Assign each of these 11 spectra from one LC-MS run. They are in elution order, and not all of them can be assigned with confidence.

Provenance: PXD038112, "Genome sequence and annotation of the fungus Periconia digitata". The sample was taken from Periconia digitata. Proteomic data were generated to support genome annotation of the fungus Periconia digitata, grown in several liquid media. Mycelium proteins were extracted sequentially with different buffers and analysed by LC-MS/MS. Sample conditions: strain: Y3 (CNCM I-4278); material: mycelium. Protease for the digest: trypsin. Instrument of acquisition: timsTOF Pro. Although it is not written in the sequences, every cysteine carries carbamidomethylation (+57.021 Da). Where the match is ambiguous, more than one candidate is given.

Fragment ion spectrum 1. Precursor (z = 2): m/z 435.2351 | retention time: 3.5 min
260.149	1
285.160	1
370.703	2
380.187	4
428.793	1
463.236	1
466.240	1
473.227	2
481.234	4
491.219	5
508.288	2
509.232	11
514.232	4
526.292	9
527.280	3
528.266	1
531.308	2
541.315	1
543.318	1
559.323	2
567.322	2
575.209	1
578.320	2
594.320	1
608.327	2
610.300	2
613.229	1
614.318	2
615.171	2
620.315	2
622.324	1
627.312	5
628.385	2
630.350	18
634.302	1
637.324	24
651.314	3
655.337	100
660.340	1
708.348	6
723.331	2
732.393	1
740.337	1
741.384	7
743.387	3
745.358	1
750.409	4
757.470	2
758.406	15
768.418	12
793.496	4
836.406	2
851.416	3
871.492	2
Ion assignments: 526.292 (y4), 655.337 (y5 +E), 768.418 (y6 +I), 473.227 (b4), 508.288 (y4-H2O), 637.324 (y5-H2O), 750.409 (y6-H2O), 509.232 (int. EELH)
Call: TIEELHK
ID confidence: less likely

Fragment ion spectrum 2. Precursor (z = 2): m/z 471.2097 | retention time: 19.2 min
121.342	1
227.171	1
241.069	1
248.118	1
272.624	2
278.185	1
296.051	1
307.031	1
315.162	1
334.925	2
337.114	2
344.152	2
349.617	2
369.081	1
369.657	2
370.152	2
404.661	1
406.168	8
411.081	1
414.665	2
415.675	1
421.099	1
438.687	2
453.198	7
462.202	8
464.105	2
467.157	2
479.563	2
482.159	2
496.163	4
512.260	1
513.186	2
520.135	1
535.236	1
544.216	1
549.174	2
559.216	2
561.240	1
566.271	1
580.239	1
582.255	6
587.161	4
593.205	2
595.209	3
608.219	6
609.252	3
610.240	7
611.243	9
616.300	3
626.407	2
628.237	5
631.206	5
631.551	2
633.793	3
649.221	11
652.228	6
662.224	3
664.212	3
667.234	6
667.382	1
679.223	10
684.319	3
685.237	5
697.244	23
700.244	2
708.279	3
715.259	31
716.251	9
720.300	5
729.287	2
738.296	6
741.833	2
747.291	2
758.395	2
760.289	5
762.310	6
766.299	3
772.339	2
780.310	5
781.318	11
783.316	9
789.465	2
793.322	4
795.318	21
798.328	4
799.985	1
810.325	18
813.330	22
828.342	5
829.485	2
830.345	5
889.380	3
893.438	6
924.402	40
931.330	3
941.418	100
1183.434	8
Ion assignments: 715.259 (y6), 828.342 (y7 +L), 414.665 (y7++), 227.171 (b2 +LL), 496.163 (b4 +SE[+52.9115]), 609.252 (b5 +L), 738.296 (b6 +E), 795.318 (b7 +G), 315.162 (y3-H2O), 697.244 (y6-H2O), 349.617 (y6-NH3++), 810.325 (y7-H2O), 406.168 (y7-NH3++), 462.202 (precursor-H2O++)
Call: LLSELEGK + an iron(III) ion in place of three protons (+52.911 Da) (site open)
ID confidence: highly likely
Source protein: 60S acidic ribosomal protein P2 (PDIGIT_LOCUS2329, A0A9W4U5P8)
Organism: Periconia digitata

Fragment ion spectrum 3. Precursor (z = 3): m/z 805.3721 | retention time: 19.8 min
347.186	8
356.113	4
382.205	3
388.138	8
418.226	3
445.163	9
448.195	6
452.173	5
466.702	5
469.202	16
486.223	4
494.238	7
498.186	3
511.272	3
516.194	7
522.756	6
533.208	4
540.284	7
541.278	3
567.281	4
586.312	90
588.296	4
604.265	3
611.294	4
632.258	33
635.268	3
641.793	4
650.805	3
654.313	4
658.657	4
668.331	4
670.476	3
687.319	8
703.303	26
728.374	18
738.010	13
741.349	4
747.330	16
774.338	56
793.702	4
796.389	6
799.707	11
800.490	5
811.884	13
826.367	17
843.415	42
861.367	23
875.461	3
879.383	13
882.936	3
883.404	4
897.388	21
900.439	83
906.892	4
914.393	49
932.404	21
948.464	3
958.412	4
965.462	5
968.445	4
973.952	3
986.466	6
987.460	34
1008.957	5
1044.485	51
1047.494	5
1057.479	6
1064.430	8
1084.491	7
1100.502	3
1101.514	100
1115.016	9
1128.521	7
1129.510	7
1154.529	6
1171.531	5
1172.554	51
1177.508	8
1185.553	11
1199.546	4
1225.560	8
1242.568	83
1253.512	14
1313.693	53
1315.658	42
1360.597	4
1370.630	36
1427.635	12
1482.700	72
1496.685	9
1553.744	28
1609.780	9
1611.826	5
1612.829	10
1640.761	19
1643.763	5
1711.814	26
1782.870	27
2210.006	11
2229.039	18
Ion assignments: 347.186 (y3 +AEK), 418.226 (y4 +A), 586.312 (y6 +PA), 843.415 (y9 +DAA), 900.439 (y10 +G), 987.460 (y11 +S), 494.238 (y11++), 1044.485 (y12 +G), 522.756 (y12++), 1101.514 (y13 +G), 1172.554 (y14 +A), 1482.700 (y18), 1553.744 (y19 +A), 1640.761 (y20 +S), 1711.814 (y21 +A), 1782.870 (y22 +A), 2229.039 (y26), 1115.016 (y26++), 469.202 (b5), 632.258 (b6 +Y), 703.303 (b7 +A), 774.338 (b8 +A), 861.367 (b9 +S), 932.404 (b10 +A), 1100.502 (b12 +PA), 1171.531 (b13 +A), 1242.568 (b14 +A), 1370.630 (b16 +AG), 1427.635 (b17 +G), 883.404 (y10-NH3), 1084.491 (y13-NH3), 811.884 (y20-H2O++), 882.936 (y22-H2O++), 1057.479 (y25-H2O++), 452.173 (b5-NH3), 914.393 (b10-H2O), 1154.529 (b13-NH3), 1225.560 (b14-NH3), 1496.685 (b18-H2O), 604.265 (a6), 799.707 (precursor-NH3+++), 382.205 (int. PAAAA)
Call: ANPDAYAASAPAAAAGGSGDAAPAAAEK
ID confidence: almost certain
Monoisotopic mass: 2413.1146 Da
Precursor error: -8.3 ppm
Intensity explained: 70%
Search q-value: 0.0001
Source protein: 60S acidic ribosomal protein P0 (PDIGIT_LOCUS5201, A0A9W4XTE7)
Organism: Periconia digitata
Specificity: one end was not made by the enzyme

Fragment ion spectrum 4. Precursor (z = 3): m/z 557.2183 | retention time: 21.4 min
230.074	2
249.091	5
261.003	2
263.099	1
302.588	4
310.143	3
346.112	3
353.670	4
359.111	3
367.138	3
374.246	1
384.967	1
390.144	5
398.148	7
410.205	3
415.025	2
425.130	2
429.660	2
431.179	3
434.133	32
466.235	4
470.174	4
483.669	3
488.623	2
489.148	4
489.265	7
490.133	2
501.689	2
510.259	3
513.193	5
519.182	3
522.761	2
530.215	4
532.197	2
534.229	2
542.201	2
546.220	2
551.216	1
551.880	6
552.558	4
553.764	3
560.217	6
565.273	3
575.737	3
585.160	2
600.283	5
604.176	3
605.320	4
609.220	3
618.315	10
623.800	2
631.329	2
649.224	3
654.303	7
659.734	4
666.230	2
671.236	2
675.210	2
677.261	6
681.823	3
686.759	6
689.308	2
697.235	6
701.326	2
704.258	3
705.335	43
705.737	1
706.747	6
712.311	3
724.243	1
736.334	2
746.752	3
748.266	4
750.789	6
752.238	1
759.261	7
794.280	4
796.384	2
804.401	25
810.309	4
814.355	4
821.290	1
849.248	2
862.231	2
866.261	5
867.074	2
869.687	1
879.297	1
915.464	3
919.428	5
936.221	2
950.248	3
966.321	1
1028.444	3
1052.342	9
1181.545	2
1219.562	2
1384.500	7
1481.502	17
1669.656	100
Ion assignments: nothing assigned
Call: unidentified

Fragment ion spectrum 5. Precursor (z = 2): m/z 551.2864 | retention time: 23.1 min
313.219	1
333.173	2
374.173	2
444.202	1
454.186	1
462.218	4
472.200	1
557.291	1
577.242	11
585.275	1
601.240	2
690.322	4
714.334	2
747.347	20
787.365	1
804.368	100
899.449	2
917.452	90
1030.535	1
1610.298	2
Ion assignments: 333.173 (y3 +EGK), 462.218 (y4 +E), 577.242 (y5 +D), 690.322 (y6 +L), 747.347 (y7 +G), 374.173 (y7++), 804.368 (y8 +G), 917.452 (y9 +L), 1030.535 (y10 +I), 444.202 (y4-H2O), 899.449 (y9-H2O)
Call: AILGGLDEEGK
ID confidence: almost certain
Monoisotopic mass: 1100.5714 Da
Precursor error: -11.9 ppm
Intensity explained: 95%
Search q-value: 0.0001
Source protein: Proteasome subunit beta type (PDIGIT_LOCUS14953, A0A9W4URM3)
Organism: Periconia digitata
Specificity: one end was not made by the enzyme

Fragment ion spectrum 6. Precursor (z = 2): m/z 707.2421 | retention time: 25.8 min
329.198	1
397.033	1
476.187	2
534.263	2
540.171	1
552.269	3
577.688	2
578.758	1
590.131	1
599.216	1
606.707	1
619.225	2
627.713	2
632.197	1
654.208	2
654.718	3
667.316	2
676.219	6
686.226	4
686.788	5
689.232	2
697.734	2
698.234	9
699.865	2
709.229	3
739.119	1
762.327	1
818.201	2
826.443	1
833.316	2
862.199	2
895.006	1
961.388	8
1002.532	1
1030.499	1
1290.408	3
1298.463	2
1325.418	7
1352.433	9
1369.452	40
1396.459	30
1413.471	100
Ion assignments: nothing assigned
Call: unidentified

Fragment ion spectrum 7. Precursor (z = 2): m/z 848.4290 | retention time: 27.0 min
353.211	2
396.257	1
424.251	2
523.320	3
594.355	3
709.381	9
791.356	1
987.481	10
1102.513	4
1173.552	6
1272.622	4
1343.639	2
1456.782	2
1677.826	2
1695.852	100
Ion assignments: 791.356 (y7), 987.481 (y9 +PV), 1102.513 (y10 +D), 1173.552 (y11 +A), 1272.622 (y12 +V), 1343.639 (y13 +A), 353.211 (b4), 424.251 (b5 +A), 523.320 (b6 +V), 594.355 (b7 +A), 709.381 (b8 +D), 396.257 (a5), 1695.852 (precursor)
Call: PAAIAVADPVDSVNNSR
ID confidence: highly likely
Monoisotopic mass: 1694.8588 Da
Precursor error: -9.0 ppm
Intensity explained: 98%
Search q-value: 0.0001
Source protein: Uncharacterized protein (PDIGIT_LOCUS3505, A0A9W4UA39)
Organism: Periconia digitata

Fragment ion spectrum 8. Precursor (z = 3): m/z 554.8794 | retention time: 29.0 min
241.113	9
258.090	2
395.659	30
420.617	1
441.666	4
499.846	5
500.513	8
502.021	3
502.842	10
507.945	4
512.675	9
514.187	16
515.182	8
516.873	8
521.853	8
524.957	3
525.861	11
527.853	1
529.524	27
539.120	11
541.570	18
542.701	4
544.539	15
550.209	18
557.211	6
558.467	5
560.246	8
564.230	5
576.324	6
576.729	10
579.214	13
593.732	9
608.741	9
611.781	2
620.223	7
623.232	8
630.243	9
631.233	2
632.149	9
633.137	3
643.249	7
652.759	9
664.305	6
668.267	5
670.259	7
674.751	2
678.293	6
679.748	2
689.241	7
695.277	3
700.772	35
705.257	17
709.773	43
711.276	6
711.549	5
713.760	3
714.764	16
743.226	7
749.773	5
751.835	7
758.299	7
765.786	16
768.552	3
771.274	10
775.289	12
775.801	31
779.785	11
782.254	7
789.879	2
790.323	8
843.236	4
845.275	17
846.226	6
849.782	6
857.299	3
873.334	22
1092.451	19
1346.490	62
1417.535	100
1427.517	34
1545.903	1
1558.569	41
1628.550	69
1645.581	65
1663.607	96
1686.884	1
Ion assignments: 564.230 (y4), 843.236 (y6 +PE[+52.9115]), 542.701 (y8++ +IK), 1346.490 (y10 +DF), 1417.535 (y11 +A), 579.214 (b5), 550.209 (b9++), 765.786 (b12++ +YMH), 700.772 (y11-NH3++), 623.232 (b10-NH3++)
Call: NMADFIKPEYMHN and an iron(III) ion in place of three protons (+52.911 Da), position not fixed by the fragments
ID confidence: more likely than not

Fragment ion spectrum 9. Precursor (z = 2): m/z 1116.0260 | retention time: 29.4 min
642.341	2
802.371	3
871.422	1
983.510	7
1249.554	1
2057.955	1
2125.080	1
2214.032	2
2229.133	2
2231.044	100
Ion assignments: 642.341 (b6), 983.510 (b9 +NNI), 2231.044 (precursor)
Call: ATLDQINNISTGDSEGPAWNK
ID confidence: about even

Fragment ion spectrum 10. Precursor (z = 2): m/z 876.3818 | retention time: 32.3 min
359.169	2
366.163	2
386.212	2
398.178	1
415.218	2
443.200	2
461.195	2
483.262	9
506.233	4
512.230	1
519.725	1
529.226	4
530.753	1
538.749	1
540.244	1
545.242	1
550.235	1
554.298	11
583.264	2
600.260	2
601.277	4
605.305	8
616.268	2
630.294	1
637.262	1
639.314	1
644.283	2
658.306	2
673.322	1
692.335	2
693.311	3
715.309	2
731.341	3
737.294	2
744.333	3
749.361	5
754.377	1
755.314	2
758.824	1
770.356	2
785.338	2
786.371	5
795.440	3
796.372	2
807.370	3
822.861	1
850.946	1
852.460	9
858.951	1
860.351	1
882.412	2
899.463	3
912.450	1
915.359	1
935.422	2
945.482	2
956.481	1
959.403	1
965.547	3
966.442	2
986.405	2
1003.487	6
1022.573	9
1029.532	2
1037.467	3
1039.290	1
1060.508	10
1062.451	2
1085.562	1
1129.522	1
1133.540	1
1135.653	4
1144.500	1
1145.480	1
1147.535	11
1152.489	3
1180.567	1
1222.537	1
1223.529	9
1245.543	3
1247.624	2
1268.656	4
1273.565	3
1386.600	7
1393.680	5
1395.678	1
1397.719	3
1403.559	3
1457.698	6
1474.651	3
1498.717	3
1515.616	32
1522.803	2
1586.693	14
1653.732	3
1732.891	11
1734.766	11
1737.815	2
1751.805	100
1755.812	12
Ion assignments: 366.163 (y3 +EAF), 529.226 (y4 +Y), 715.309 (y5 +W), 1222.537 (y11), 755.314 (y14++ +AES), 601.277 (b6), 658.306 (b7 +G), 966.442 (b10 +GNH), 1037.467 (b11 +A), 1223.529 (b12 +W), 1386.600 (b13 +Y), 1586.693 (b15 +EA), 512.230 (b5-H2O), 583.264 (b6-H2O), 785.338 (b15-NH3++)
Call: LEAESAGGNHAWYEAF
ID confidence: highly likely
Monoisotopic mass: 1750.7587 Da
Precursor error: -5.5 ppm
Intensity explained: 13%
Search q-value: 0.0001
Source protein: Major facilitator superfamily (MFS) profile domain-containing protein (PDIGIT_LOCUS10525, A0A9W4XMV5)
Organism: Periconia digitata
Specificity: one end was not made by the enzyme

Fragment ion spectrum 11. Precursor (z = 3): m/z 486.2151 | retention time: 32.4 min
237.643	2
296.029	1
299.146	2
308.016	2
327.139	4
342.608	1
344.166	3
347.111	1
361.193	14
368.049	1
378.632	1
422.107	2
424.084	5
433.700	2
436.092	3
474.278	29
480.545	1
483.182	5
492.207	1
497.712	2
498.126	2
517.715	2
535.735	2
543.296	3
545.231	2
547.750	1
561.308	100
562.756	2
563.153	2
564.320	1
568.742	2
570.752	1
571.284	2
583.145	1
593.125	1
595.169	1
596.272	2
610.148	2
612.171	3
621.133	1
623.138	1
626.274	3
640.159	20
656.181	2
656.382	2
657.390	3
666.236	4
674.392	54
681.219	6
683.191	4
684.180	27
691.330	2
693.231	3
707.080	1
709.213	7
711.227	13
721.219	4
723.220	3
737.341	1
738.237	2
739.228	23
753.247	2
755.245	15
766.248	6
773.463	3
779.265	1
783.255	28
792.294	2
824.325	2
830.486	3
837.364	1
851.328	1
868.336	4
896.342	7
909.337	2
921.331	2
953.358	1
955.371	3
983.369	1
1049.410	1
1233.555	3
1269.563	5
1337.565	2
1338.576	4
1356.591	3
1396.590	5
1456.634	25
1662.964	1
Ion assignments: 361.193 (y2 +WR), 474.278 (y3 +L), 237.643 (y3++), 561.308 (y4 +S), 674.392 (y5 +L), 773.463 (y6 +V), 830.486 (y7 +G), 570.752 (y9++ +QE[+52.9115]), 684.180 (b6), 783.255 (b7 +V), 896.342 (b8 +L), 983.369 (b9 +S), 344.166 (y2-NH3), 543.296 (y4-H2O), 656.382 (y5-H2O), 497.712 (y8-H2O++), 626.274 (y10-NH3++), 1337.565 (y11-H2O), 1338.576 (y11-NH3), 656.181 (a6), 755.245 (a7), 868.336 (a8), 955.371 (a9), 480.545 (precursor-NH3+++), 1456.634 (precursor)
Call: TSQQEGVLSLWR + an iron(III) ion in place of three protons (+52.911 Da) (site open)
ID confidence: highly likely
Source protein: ADP/ATP translocase (PDIGIT_LOCUS3987, A0A9W4U8G7)
Organism: Periconia digitata